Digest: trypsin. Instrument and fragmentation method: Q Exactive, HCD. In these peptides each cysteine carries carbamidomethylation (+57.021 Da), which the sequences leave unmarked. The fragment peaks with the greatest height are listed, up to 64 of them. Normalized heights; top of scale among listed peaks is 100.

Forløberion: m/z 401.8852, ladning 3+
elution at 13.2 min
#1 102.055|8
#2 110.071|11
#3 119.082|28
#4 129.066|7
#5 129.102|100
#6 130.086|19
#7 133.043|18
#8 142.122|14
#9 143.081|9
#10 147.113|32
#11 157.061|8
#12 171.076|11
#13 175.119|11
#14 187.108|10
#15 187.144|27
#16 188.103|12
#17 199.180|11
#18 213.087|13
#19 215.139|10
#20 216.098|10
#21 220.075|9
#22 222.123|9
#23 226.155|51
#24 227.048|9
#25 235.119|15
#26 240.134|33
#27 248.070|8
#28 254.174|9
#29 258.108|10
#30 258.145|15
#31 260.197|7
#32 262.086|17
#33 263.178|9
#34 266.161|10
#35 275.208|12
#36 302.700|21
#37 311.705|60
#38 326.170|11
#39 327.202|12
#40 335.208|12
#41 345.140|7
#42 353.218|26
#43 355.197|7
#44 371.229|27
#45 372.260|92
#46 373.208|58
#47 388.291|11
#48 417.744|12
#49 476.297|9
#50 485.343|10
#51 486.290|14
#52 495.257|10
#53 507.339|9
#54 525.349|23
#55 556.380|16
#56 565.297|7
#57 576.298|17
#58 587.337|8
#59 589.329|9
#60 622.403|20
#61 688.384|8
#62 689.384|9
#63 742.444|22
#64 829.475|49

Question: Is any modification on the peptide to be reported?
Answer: None.

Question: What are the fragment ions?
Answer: 147.11 = y1+ +K; 275.21 = y2+ +K; 372.26 = y3+ +P; 485.34 = y4+ +L; 556.38 = y5+ +A; 742.44 = y7+ +GE; 829.48 = y8+ +S; 495.26 = y9++ +C; 215.14 = b2+ +IT; 129.10 = y1-H2O+; 130.09 = y1-NH3+; 187.14 = a2+; 258.11 = internal GEA; 345.14 = internal SGEA; 102.06 = imm(E); 133.04 = imm(C(cam))

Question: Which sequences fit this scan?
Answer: ITCSGEALPKK, 99%
Looks chimeric with: EKIPDPHKLK, charge 3, m/z 402.24; its peaks: 258.15 = b2+; 260.20 = y2+; 371.23 = b3+; 388.29 = y3+; 525.35 = y4+; 622.40 = y5+